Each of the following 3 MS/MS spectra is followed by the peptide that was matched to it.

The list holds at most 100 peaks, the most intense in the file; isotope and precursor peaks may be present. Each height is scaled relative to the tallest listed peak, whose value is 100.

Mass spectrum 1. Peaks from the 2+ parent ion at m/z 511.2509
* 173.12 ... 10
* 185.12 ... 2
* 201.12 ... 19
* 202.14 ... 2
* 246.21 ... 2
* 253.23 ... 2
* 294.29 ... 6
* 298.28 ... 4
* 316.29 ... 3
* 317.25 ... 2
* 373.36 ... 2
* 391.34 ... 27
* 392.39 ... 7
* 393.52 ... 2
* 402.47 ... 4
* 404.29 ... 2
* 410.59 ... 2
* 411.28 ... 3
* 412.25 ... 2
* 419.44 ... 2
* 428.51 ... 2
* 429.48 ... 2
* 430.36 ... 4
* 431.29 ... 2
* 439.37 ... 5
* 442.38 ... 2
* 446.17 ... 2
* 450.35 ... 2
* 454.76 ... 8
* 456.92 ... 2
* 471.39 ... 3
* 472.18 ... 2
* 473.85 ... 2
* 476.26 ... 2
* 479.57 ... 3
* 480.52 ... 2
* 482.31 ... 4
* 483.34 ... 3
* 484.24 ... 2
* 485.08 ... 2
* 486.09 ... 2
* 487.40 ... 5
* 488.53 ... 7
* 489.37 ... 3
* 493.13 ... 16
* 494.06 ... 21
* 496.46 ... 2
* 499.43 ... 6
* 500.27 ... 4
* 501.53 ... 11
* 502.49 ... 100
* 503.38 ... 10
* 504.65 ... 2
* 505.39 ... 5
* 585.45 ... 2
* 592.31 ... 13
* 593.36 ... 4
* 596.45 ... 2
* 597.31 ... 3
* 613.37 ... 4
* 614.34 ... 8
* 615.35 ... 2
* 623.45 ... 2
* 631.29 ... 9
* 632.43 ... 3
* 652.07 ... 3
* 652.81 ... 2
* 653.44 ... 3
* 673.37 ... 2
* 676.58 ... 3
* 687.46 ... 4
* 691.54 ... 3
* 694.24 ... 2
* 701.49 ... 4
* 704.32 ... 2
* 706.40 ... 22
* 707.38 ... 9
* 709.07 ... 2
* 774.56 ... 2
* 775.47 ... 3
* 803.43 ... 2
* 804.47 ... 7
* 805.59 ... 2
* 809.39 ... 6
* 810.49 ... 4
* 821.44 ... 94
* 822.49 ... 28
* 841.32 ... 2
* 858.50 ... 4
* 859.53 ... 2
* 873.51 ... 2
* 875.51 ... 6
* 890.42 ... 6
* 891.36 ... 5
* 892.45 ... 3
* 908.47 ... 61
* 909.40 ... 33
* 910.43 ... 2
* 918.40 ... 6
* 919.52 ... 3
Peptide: ISDNSNPFK, probability 99%
Fragment annotation:
173.12 → a_2
201.12 → b_2
294.29 → y_2
298.28 → b_3-H2O
316.29 → b_3
373.36 → y_3-H2O
391.34 → y_3
392.39 → y_3 isotope
430.36 → b_4
431.29 → b_4 isotope
502.49 → precursor-H2O 2+
505.39 → y_4
592.31 → y_5
593.36 → y_5 isotope
613.37 → b_6-H2O
614.34 → b_6-NH3
615.35 → b_6-NH3 isotope
631.29 → b_6
632.43 → b_6 isotope
706.40 → y_6
707.38 → y_6 isotope
803.43 → y_7-H2O
821.44 → y_7
822.49 → y_7 isotope
858.50 → b_8-NH3
859.53 → b_8-NH3 isotope
875.51 → b_8
890.42 → y_8-H2O
908.47 → y_8
909.40 → y_8 isotope

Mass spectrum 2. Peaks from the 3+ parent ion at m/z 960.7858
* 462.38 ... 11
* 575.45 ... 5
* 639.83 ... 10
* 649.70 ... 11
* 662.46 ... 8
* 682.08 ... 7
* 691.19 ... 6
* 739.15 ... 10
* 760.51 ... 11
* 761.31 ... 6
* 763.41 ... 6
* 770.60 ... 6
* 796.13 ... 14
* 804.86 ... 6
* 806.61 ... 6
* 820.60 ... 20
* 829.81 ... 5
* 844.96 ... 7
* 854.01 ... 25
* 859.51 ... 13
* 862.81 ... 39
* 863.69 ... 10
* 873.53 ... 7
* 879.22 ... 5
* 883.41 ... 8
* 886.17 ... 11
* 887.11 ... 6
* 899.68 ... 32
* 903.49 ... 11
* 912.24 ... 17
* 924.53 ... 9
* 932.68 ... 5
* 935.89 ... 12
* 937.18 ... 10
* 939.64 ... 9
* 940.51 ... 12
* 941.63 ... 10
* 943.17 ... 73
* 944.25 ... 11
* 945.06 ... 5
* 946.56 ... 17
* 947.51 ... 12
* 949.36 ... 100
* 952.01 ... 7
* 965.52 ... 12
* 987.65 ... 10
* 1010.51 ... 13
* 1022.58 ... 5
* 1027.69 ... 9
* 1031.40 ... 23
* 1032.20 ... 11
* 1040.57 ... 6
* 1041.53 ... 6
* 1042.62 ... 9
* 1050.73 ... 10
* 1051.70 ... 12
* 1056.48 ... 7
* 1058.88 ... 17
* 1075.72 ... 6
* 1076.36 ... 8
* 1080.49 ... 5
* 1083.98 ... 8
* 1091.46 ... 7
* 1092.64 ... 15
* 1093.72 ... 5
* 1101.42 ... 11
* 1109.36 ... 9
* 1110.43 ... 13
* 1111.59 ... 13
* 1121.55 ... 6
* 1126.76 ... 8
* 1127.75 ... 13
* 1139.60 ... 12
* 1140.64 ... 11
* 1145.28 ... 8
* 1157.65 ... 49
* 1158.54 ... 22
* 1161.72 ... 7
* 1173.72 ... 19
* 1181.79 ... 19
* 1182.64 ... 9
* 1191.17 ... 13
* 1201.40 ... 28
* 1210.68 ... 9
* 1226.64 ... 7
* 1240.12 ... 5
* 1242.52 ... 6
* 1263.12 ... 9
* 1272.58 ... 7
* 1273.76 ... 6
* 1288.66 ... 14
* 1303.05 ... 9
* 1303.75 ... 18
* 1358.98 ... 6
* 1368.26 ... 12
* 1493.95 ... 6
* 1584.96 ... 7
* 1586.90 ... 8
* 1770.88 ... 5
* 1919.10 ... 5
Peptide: ESAGGVQNTLTVDGGDTWQGSGTSLWTR, probability 90%
Fragment annotation:
462.38 → y_3
575.45 → y_4
662.46 → y_5
763.41 → y_6
796.13 → y_15-H2O 2+
804.86 → y_15 2+
820.60 → y_7
862.81 → y_16 2+
886.17 → b_18-H2O 2+
912.24 → y_17 2+
939.64 → b_10-H2O
940.51 → b_10-NH3
946.56 → y_9-H2O
947.51 → y_9-H2O isotope
987.65 → b_20 2+
1031.40 → b_21 2+
1040.57 → b_11-H2O
1050.73 → b_22-H2O 2+
1075.72 → y_10-NH3
1092.64 → y_10
1093.72 → y_10 isotope
1110.43 → b_23 2+
1126.76 → y_21 2+
1139.60 → b_12-H2O
1140.64 → b_12-H2O isotope
1157.65 → b_12
1158.54 → b_12 isotope
1181.79 → y_22-H2O 2+
1201.40 → b_25-H2O 2+
1240.12 → y_23 2+
1272.58 → b_13
1273.76 → b_13 isotope
1303.05 → b_26 2+
1770.88 → b_18-H2O

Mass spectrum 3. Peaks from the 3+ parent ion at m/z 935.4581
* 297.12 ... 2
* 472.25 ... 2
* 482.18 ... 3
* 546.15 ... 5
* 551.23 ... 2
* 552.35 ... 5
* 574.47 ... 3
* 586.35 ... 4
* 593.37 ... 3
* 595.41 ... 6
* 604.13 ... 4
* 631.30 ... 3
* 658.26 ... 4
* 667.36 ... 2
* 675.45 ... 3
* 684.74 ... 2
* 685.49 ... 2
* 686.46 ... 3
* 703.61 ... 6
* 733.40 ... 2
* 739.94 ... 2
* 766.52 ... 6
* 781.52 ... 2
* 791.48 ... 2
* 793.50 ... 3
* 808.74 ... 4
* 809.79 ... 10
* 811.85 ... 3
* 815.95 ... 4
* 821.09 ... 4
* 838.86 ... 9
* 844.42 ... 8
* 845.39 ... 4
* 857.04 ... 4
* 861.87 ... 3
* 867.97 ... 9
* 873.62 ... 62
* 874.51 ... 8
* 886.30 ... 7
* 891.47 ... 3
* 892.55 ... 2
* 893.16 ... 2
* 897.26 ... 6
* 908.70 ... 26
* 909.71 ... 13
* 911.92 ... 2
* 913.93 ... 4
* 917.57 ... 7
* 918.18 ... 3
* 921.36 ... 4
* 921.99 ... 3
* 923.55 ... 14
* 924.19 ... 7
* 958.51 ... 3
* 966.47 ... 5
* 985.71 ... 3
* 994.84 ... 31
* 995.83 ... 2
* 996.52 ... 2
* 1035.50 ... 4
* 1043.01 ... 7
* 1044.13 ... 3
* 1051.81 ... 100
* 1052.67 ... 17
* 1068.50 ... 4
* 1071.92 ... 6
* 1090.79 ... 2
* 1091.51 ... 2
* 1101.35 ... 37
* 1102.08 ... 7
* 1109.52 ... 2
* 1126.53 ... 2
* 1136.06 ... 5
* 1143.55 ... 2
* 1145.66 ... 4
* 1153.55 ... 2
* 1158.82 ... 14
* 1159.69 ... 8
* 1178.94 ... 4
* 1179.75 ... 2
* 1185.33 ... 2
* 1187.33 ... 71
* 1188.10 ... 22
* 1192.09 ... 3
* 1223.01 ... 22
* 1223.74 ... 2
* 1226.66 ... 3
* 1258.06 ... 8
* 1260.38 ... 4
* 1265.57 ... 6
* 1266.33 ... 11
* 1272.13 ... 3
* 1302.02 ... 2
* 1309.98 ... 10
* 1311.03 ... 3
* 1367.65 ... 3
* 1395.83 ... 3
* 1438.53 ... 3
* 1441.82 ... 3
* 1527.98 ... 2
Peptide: SVSSAGDVNGDGLDDLIVGASDADLTGKR, probability 99%
Fragment annotation:
574.47 → y_5
604.13 → b_7
809.79 → y_25-H2O 3+ or y_25-NH3 3+
838.86 → y_26-NH3 3+ or y_26-H2O 3+
873.62 → y_27 3+
908.70 → y_18 2+
994.84 → y_20 2+
1051.81 → y_21 2+
1101.35 → y_22 2+
1158.82 → y_23 2+
1187.33 → y_24 2+
1223.01 → b_26 2+ or y_25 2+
1266.33 → y_26 2+
1309.98 → y_27 2+

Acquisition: Organisms in this study: Bathymodiolus thermophilus and Bathymodiolus azoricus. Conditions of this sample: material: gill tissue. Enzyme used for proteolysis: trypsin. The fragment scans are low resolution (about ±0.5 m/z).